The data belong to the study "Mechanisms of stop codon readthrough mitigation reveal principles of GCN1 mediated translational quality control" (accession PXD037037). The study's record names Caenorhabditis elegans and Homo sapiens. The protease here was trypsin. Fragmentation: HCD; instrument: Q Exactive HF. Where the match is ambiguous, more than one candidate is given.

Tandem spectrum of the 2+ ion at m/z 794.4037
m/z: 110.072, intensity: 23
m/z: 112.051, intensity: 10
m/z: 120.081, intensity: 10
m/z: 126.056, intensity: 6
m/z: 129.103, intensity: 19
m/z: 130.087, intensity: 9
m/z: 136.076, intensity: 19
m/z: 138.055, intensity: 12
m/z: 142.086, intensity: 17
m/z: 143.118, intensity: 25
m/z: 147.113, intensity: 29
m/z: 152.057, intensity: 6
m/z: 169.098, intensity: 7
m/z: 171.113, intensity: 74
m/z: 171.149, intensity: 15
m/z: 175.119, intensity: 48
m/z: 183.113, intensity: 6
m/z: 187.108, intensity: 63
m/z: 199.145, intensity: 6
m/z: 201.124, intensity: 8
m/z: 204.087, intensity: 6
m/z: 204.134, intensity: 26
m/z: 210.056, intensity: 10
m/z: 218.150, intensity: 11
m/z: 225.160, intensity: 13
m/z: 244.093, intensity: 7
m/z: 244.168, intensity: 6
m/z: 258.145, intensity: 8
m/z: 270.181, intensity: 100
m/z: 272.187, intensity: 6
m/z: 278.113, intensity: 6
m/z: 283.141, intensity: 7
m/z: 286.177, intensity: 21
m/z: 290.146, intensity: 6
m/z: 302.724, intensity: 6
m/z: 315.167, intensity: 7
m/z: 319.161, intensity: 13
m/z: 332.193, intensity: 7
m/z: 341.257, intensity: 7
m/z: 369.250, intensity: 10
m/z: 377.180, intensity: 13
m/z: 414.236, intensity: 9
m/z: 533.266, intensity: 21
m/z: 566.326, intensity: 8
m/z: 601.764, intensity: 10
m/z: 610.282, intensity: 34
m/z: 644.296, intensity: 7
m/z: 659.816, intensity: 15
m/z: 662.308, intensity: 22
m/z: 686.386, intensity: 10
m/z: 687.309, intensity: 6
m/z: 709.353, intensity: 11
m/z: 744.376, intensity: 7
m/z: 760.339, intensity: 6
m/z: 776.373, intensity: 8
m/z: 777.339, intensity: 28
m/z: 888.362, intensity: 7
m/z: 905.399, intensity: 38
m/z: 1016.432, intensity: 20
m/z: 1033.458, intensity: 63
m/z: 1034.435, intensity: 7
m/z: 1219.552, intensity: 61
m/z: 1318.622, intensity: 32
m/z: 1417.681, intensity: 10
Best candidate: AVVVK[+58.0055]QQDEGVSDR
Certainty: 75%
Identified fragments:
a2: 143.118
int. VS-H2O: 169.098
b2: 171.113
int. VV-CO: 171.149
y1: 175.119
int. VS: 187.108
int. VV: 199.145
int. QD: 244.093
b3: 270.181
int. VK[+58.0055]: 286.177
y2: 290.146
int. K[+58.0055]Q: 315.167
a4: 341.257
b4: 369.250
y3: 377.180
int. VK[+58.0055]Q: 414.236
y5: 533.266
y10-NH3++: 601.764
y10++: 610.282
y6-H2O: 644.296
y11++: 659.816
y6: 662.308
y12++: 709.353
y7: 777.339
y8-NH3: 888.362
y8: 905.399
y9-NH3: 1016.432
y9: 1033.458
y10: 1219.552
y11: 1318.622
y12: 1417.681